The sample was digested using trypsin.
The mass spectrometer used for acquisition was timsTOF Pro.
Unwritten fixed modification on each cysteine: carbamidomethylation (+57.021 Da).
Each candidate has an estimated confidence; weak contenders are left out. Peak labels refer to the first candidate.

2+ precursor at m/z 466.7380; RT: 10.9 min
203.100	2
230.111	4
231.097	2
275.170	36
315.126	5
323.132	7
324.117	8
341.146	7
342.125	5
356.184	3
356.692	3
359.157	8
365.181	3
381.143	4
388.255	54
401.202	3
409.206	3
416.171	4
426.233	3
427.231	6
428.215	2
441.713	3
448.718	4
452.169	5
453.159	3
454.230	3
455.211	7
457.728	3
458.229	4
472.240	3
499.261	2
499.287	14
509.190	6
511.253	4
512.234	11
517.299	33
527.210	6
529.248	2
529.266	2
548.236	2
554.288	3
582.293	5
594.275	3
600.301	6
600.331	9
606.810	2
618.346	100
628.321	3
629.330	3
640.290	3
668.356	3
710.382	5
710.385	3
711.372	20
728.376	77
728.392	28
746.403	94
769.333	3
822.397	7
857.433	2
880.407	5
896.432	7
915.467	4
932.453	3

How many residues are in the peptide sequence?
The peptide has 9 residues.

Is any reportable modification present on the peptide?
No reportable modification.

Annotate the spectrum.
275.170 (y3), 388.255 (y4), 517.299 (y5), 618.346 (y6), 746.403 (y7), 315.126 (b3), 499.287 (y5-H2O), 600.331 (y6-H2O), 728.392 (y7-H2O), 857.433 (y8-H2O), 527.210 (b5-H2O), 640.290 (b6-H2O), 769.333 (b8-NH3), 457.728 (p-H2O^2), 458.229 (p-NH3^2), 230.111 (QT internal), 231.097 (TE internal), 341.146 (EQT-H2O internal), 359.157 (EQT internal), 401.202 (TEIG internal), 472.240 (QTEI internal)

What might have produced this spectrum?
1) GEQTEIGAK - high, 99%

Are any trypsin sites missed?
Count: 0.

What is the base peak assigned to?
What appears at m/z 618.346 is y6, namely the last 6 residues (TEIGAK), charge 1+.